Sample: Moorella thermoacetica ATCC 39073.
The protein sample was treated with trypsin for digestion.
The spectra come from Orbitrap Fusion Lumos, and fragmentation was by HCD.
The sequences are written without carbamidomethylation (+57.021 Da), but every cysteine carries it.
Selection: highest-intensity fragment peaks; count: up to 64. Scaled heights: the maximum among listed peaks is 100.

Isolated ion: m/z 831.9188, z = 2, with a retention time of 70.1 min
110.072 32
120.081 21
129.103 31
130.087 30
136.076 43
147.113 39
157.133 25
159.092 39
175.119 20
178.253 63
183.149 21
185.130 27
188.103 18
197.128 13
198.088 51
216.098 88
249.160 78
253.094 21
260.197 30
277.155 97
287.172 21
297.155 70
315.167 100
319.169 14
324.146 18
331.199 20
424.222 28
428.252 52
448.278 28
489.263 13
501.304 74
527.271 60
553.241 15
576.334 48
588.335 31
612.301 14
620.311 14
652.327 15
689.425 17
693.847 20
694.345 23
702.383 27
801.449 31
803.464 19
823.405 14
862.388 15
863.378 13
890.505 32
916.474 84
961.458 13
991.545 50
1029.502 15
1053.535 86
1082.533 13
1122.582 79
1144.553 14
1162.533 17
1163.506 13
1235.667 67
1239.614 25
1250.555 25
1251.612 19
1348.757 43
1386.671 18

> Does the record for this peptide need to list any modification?
Modifications to report: none.

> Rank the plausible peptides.
LYFWHDVNSPGSLK
Certainty: 99%
Not ruled out: nothing close

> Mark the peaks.
110.072 → Imm-H
120.081 → Imm-F
129.103 → y1-H2O
130.087 → y1-NH3
136.076 → Imm-Y
147.113 → y1
159.092 → Imm-W
249.160 → a2
253.094 → internal-HD
260.197 → y2
277.155 → b2
324.146 → internal-WH
424.222 → b3
501.304 → y5
527.271 → y10^2
588.335 → y6
620.311 → y11^2
693.847 → y12^2
694.345 → y12^2 isotope
702.383 → y7
801.449 → y8
823.405 → p-NH3^2
862.388 → b6
916.474 → y9
961.458 → b7
1053.535 → y10
1162.533 → b9
1239.614 → y11
1386.671 → y12
Further peaks fit a co-eluting peptide: NTVIIMTSNIGASTIK (2+), giving b2 216.098, b3 315.167, b4 428.252, y4 448.278, y6 576.334, y8 803.464, y10 991.545, y11 1122.582, y12 1235.667, y13 1348.757